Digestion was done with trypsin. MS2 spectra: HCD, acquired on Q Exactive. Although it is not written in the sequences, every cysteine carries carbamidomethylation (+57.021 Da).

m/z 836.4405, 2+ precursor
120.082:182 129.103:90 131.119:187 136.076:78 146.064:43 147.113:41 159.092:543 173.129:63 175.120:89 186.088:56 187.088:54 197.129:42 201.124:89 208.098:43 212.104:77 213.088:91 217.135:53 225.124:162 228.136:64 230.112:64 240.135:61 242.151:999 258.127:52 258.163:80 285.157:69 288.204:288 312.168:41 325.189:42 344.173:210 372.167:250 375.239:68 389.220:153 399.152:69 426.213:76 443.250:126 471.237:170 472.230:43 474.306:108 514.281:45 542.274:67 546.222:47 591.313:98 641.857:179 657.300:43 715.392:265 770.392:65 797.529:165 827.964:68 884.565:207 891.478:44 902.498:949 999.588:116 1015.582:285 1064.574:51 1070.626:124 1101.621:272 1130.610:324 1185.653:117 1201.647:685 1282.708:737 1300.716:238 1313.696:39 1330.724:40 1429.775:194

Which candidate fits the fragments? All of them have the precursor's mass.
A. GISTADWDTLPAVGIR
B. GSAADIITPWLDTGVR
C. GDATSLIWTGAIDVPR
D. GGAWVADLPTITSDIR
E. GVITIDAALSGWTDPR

D
Matched ions (b and y): 3 for A, 1 for B, 1 for C, 14 for D and 1 for E.

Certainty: 90%
Ion assignments: 159.092 Imm-W; 175.120 y1; 186.088 b3; 258.127 int. AW; 288.204 y2; 344.173 a4; 372.167 b4; 471.237 b5; 514.281 a6; 542.274 b6; 591.313 y5; 641.857 y12-H2O++; 657.300 b7; 770.392 b8; 902.498 y8; 1015.582 y9; 1130.610 y10; 1201.647 y11; 1282.708 y12-H2O; 1300.716 y12